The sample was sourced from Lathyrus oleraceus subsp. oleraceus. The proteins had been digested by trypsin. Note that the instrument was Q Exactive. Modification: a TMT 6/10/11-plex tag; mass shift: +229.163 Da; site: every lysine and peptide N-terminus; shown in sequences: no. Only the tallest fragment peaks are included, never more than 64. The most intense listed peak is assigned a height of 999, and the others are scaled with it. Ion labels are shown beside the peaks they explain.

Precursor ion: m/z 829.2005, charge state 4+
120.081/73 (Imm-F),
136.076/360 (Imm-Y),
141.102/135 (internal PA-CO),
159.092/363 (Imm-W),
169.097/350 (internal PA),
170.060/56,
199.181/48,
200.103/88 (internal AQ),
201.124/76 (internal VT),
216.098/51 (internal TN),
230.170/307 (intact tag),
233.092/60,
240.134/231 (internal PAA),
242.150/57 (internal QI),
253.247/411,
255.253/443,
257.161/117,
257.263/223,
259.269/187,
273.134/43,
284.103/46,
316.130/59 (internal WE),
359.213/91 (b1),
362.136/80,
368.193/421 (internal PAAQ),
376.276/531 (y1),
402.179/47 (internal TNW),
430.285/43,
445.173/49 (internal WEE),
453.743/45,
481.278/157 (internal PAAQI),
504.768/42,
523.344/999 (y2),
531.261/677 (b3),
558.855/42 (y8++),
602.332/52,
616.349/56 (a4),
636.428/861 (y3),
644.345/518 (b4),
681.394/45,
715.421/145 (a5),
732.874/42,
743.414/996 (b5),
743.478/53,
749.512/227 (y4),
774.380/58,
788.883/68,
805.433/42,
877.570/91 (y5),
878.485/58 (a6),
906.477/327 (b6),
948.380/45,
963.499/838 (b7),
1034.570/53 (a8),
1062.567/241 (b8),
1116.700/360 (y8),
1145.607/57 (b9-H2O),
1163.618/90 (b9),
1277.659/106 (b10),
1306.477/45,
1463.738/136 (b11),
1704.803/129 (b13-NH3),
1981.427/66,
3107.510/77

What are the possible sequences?
EGDLVYGVTNWEEYSLIPAAQIIFK (secure)

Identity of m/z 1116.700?
m/z 1116.700 represents y8, namely the last 8 residues (PAAQIIFK), charge 1+.

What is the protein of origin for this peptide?
Enoyl reductase (ER) domain-containing protein (KIW84_046206, A0A9D4XLA9, Pisum sativum), residues 96 to 120.